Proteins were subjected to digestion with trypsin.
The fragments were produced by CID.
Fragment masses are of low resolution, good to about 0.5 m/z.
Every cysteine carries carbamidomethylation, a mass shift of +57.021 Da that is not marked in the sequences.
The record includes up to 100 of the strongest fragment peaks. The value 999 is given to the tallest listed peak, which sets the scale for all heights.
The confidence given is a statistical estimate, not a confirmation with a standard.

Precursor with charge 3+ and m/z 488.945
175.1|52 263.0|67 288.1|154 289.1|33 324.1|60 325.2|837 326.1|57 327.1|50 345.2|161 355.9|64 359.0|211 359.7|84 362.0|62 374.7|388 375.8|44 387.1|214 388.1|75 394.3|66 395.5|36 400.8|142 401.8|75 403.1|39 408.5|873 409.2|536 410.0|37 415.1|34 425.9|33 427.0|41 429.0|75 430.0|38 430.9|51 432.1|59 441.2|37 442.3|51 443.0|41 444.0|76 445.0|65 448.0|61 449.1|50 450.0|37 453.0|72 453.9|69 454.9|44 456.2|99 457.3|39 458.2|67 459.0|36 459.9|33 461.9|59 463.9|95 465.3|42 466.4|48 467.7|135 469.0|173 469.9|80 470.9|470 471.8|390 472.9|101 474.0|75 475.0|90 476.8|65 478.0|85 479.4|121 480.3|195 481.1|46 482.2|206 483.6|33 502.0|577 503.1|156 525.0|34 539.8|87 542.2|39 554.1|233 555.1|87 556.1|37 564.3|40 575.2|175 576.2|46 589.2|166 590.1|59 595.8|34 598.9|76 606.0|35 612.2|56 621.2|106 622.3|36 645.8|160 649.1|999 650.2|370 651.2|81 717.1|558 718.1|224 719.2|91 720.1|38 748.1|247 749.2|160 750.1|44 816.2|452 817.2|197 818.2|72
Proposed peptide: LQIQAYVFDVIR (confidence 99%)
Calculated mass: 1463.8136 Da | Share of listed intensity explained: 54% | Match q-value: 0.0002 | Observed mass: 1463.813 Da | Residues whose order the peaks leave open: L1-A5
Marked peaks:
288.1,y2
325.2,y5^2+
359.0,b6^2+
374.7,y6^2+
387.1,y3
388.1,y3 isotope
408.5,b7^2+
456.2,y7^2+
482.2,b8^2+
502.0,y4
503.1,y4 isotope
539.8,b9^2+
554.1,b5
555.1,b5 isotope
589.2,b10^2+
645.8,b11^2+
649.1,y5
650.2,y5 isotope
717.1,b6
718.1,b6 isotope
748.1,y6
816.2,b7
817.2,b7 isotope